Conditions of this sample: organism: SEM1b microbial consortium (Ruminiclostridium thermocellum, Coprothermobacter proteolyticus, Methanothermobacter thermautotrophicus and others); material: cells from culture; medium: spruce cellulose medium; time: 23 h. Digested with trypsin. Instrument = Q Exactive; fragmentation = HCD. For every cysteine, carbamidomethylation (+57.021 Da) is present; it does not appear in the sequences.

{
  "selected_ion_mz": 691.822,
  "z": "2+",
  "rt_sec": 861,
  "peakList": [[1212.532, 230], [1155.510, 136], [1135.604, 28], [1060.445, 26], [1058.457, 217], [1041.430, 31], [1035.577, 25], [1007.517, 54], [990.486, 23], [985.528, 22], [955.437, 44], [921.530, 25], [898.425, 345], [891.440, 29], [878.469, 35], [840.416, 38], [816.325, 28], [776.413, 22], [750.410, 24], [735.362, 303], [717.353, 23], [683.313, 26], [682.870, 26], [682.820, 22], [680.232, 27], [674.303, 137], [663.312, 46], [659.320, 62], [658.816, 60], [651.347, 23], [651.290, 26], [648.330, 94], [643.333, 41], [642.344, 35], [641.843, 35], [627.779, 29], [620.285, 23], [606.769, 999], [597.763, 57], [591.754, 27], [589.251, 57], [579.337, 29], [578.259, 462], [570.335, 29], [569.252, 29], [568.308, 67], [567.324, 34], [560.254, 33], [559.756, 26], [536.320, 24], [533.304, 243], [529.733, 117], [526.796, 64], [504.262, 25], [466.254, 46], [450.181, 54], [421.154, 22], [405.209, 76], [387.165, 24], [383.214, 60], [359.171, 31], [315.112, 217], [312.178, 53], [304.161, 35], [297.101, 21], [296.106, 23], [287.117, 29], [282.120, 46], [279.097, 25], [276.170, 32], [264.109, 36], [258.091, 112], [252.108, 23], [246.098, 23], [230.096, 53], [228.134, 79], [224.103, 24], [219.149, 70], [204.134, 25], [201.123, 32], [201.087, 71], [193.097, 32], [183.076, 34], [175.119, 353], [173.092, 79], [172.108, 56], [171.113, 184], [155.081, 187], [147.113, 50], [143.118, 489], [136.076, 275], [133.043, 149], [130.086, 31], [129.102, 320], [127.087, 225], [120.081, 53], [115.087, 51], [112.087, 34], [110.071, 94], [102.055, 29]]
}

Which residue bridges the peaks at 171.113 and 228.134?
The match is glycine (G): gap 57.021, residue mass 57.021.

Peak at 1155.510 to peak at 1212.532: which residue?
The interval measures 57.022 and matches glycine (G), residue mass 57.021.

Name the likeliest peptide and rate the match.
1. GIGPCYSDKTER: 99%

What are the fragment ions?
175.119: y1, 304.161: y2, 405.209: y3, 533.304: y4, 648.330: y5, 735.362: y6, 898.425: y7, 1058.457: y8, 529.733: y8++, 1155.510: y9, 578.259: y9++, 1212.532: y10, 606.769: y10++, 663.312: y11++, 171.113: b2, 228.134: b3, 717.353: y6-H2O, 1041.430: y8-NH3, 569.252: y9-H2O++, 597.763: y10-H2O++, 143.118: a2, 682.820: prec-H2O++, 683.313: prec-NH3++, 127.087: GP-CO internal, 155.081: GP internal, 230.096: PC-CO internal, 258.091: PC internal, 315.112: GPC internal, 421.154: PCY internal, 102.055: imm. E, 112.087: imm. R-NH3, 133.043: imm. C(cam), 136.076: imm. Y

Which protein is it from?
Adenylosuccinate synthetase (purA, A3DK09, Acetivibrio thermocellus), residues 131 to 142.

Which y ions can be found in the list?
y1, y2, y3, y4, y5, y6, y7, y8, y9, y10 and y11.